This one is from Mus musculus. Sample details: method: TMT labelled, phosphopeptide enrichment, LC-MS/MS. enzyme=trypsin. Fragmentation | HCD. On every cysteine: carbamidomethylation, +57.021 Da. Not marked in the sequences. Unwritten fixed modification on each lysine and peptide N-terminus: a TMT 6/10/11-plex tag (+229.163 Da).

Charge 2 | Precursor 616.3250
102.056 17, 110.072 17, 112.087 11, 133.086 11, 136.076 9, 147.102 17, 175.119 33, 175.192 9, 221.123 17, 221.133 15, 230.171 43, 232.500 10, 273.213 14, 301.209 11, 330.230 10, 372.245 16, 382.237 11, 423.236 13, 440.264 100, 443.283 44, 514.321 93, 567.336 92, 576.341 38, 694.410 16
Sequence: AAAAPT[+79.9663]PPAR
Confidence in the match: 0.99
Mods: phosphorylation on T6; Calculated monoisotopic mass: 1230.6325 Da; Mass error: +2.4 ppm; Bond coverage: 6 of 9; Protein match: Serine/arginine repetitive matrix protein 3 (Srrm3, Q80WV7); Protein's organism: Mus musculus; Order not fixed by the main ion series: P5-T6, P7-A9
Ions assigned: 175.119 = y1, 440.264 = y4, 301.209 = b1, 372.245 = b2, 443.283 = b3, 514.321 = b4, 423.236 = y4-NH3, 694.410 = b6-H3PO4, 273.213 = a1, 567.336 = precursor-H3PO4++, 112.087 = imm R-NH3, 230.171 = intact tag